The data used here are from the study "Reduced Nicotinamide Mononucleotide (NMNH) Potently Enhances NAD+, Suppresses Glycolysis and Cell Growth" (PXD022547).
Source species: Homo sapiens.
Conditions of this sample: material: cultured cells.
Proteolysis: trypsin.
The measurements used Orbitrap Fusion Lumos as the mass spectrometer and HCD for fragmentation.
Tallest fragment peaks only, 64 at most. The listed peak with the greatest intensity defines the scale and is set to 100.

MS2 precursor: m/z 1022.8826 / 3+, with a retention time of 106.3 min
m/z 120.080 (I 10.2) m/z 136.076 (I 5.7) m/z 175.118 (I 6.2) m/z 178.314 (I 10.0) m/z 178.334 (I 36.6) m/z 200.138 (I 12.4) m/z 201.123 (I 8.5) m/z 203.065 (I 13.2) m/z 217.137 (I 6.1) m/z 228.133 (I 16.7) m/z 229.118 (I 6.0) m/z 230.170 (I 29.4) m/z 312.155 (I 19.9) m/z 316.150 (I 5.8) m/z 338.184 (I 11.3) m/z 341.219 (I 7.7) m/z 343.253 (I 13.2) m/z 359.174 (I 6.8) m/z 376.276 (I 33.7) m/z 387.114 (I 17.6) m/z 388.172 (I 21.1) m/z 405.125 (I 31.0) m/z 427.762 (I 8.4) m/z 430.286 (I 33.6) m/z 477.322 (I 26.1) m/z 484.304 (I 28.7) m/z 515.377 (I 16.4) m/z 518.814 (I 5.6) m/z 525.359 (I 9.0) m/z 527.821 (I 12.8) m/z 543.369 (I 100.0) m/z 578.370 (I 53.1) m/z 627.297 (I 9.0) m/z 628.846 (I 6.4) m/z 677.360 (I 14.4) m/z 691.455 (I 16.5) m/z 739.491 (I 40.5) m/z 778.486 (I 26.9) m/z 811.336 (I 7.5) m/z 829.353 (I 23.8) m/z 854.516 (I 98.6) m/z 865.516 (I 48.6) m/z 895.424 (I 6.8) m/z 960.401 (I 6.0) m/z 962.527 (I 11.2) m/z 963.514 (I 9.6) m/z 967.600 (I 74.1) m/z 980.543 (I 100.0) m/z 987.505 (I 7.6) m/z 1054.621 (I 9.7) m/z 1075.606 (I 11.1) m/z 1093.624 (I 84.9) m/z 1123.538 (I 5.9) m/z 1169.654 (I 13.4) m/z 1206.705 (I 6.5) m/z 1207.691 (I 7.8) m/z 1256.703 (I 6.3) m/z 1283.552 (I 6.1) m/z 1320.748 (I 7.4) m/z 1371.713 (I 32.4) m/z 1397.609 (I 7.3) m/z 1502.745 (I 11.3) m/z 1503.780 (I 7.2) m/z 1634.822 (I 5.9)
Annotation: 376.276 y1 +K(+229.16), 477.322 y2 +T, 578.370 y3 +T, 691.455 y4 +I, 778.486 y5 +S, 865.516 y6 +S, 980.543 y7 +N(+0.98), 1093.624 y8 +I, 1206.705 y9 +I, 1320.748 y10 +N, 343.253 b1 +(+229.16)-I, 430.286 b2 +S, 543.369 b3 +I, 739.491 b5 +PV, 854.516 b6 +D, 967.600 b7 +I, 1054.621 b8 +S, 1169.654 b9 +D, 1256.703 b10 +S, 1371.713 b11 +D, 1502.745 b12 +M, 962.527 y7-H2O, 963.514 y7-NH3, 1075.606 y8-H2O, 525.359 b3-H2O, 515.377 a3, 200.138 int(LN-CO), 201.123 int(SI), 203.065 int(SD), 228.133 int(LN), 229.118 int(DI), 312.155 int(PVD), 316.150 int(DIS), 341.219 int(LNI), 359.174 int(MLN), 405.125 int(SDSD), 627.297 int(PVDISD), 230.170 intact tag
Top candidate: (+229.16)-ISIPVDISDSDMMLNIIN(+0.98)SSITTK(+229.16) (confidence 99%)
Molecular formula: C127[13C]8H230N28[15N]2O45S2; Error: -0.7 ppm; Bonds covered: 21 of 23; Species: Homo sapiens; Measured neutral mass: 3065.626 Da; Residues the ladder does not order: P4-V5, M13-L14